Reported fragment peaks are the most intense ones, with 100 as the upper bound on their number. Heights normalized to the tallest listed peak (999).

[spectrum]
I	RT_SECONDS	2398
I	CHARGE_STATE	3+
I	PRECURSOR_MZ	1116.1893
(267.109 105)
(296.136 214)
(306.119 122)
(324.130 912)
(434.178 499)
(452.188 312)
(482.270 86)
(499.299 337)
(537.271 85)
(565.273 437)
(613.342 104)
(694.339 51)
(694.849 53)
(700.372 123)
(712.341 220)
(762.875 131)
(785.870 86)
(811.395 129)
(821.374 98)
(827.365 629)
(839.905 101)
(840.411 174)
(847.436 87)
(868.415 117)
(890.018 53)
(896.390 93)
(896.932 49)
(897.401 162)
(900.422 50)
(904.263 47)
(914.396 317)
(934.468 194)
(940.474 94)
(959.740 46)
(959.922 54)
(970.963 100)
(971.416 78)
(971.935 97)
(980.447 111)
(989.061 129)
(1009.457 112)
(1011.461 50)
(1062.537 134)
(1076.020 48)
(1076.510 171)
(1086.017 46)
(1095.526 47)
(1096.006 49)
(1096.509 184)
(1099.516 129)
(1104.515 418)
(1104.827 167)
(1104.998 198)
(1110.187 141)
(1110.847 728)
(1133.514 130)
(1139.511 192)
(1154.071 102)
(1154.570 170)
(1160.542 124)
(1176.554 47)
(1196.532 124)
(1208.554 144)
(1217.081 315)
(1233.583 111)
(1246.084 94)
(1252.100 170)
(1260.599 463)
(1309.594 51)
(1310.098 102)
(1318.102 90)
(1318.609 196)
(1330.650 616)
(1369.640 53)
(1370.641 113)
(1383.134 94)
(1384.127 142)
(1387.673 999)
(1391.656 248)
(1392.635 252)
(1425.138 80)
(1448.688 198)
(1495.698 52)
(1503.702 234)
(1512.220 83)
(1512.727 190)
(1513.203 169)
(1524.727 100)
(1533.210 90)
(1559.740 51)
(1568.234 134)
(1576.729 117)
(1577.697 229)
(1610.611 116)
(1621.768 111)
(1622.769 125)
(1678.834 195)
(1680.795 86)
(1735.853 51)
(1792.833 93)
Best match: [+57.0215]-HEQIFDSPQGPNFNGPHGPGNQSFSNPLNR 0.60; else H[+57.0215]EQIFDSPQGPNFNGPHGPGNQSFSNPLNR 0.25
The site of the modification is ambiguous.
Protein match: Pre-mRNA cleavage complex 2 protein Pcf11 (PCF11, O94913); Species: Homo sapiens; Neutral mass: 3345.546 Da
Peak annotations, assuming the first: y(13) 1387.673; b(2) 324.130; b(6) 827.365; y(12) 1330.650; b(3)-H2O 434.178; y(24)++ 1260.599; b(4) 565.273; y(21)++ 1104.515; y(4) 499.299; b(7) 914.396; y(23)++ 1217.081; b(3) 452.188; y(26)++ 1391.656; y(28)-NH3++ 1503.702; b(29)-H2O++ 1577.697; b(5) 712.341; a(2) 296.136; y(25)++ iso1 1318.609; y(16) 1678.834; y(8) 934.468; b(9) 1139.511; y(28)++ iso1 1512.727; y(16)++ iso1 840.411; y(24)-NH3++ 1252.100; y(23)-NH3++ 1208.554; precursor-H2O+++ 1110.187; y(29)-NH3++ 1568.234; y(9) 1062.537; y(14)++ 762.875; y(15)++ 811.395; y(15) iso1 1622.769; b(10) 1196.532; y(6) 700.372; b(2)-H2O 306.119; y(29)++ 1576.729; y(13)-NH3 1370.641; y(11) 1233.583; y(15) 1621.768; b(17)++ 980.447; y(5) 613.342; y(25)-NH3++ iso1 1310.098; y(16)++ 839.905; y(14) 1524.727; b(17)-NH3++ 971.935; y(26)-NH3++ 1383.134; y(17) 1792.833; b(7)-H2O 896.390; y(25)++ 1318.102; y(7) 847.436; y(4)-NH3 482.270; y(28)++ 1512.220; b(17)-H2O++ 971.416; y(13)-H2O 1369.640; y(25)-NH3++ 1309.594; y(13)++ 694.339; b(8) 1011.461; y(17)++ 896.932; y(21)-NH3++ 1096.006; y(20)++ 1076.020; y(10) 1176.554; y(21)-H2O++ 1095.526

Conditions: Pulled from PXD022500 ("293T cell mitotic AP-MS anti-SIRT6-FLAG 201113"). The sample is from Homo sapiens. Recorded for this sample: strain: HEK293T; material: cells; treatment: paclitaxel (mitotic arrest); time: mitosis; medium: DMEM with 10% fetal bovine serum; extract: anti-FLAG immunoprecipitation, in-gel digest. The proteins were cleaved with trypsin. The measurements used Q Exactive HF as the mass spectrometer and HCD for fragmentation.